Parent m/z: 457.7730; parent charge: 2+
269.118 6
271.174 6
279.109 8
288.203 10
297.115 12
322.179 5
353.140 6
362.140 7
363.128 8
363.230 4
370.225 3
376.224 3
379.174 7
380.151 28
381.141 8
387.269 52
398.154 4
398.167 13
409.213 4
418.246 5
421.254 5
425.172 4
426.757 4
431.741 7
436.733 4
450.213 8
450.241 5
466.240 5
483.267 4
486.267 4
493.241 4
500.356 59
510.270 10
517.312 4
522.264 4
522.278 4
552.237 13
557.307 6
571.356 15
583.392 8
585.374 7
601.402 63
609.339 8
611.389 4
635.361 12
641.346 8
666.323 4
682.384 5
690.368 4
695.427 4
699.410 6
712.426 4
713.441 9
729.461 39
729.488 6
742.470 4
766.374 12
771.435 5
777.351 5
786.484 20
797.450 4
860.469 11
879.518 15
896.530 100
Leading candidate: QGQTLVLR
Reliability: 0.99
Modifications: none | Chemical formula: C39H71N13O12 | Calculated monoisotopic mass: 913.5345 Da | Matched intensity: 39% | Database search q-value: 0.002 | Protein match: Endoglucanase H (CCNA_02137, A0A0H3C9N9) | Residues: 65-72 | Species: Caulobacter vibrioides | Measured neutral mass: 913.531 Da
Marked peaks:
* 271.174 = y2-NH3
* 288.203 = y2
* 387.269 = y3
* 398.167 = b4-NH3
* 500.356 = y4
* 510.270 = b5-H2O
* 583.392 = y5-H2O
* 601.402 = y5
* 609.339 = b6-H2O
* 729.461 = y6
* 786.484 = y7

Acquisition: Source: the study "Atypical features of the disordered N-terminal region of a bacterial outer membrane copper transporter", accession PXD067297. The sample originates from Caulobacter vibrioides NA1000. Enzymatic digestion was performed using trypsin. Instrument | timsTOF Pro.